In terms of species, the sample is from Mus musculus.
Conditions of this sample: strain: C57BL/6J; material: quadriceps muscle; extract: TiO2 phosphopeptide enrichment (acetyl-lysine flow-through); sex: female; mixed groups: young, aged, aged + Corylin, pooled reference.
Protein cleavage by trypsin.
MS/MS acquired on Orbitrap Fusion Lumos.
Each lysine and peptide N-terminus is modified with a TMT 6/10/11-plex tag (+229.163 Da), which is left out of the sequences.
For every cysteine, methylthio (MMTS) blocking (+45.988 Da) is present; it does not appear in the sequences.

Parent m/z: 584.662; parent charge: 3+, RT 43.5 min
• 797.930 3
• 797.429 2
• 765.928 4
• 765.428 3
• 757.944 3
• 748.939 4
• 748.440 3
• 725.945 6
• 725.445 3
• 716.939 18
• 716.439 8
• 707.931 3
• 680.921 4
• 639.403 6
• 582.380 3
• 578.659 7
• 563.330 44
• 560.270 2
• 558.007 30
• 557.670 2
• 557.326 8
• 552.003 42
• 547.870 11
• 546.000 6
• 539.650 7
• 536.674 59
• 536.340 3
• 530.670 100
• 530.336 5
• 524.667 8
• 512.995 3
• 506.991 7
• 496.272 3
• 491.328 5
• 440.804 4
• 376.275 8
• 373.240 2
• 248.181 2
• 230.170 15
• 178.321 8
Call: M[+15.9949]NS[+79.9663]LTFKK - secure, 98%
Modified residues: oxidation on M1 and phosphorylation on S3
Chemical formula: C67[13C]12H134N14[15N]3O22PS
Theoretical neutral mass: 1750.9661 Da
Matched intensity: 32%
Protein's organism: Mus musculus
Observed mass: 1750.964 Da
Fragment assignments: 230.170 -> whole tag, 376.275 -> y1, 440.804 -> y3 2+, 491.328 -> y4 2+, 547.870 -> y5 2+, 552.003 -> precursor-H3PO4 3+, 560.270 -> b3-H3PO4, 563.330 -> precursor-CH4SO 3+, 578.659 -> precursor-H2O 3+, 582.380 -> y6-H3PO4 2+, 639.403 -> y7-H3PO4 2+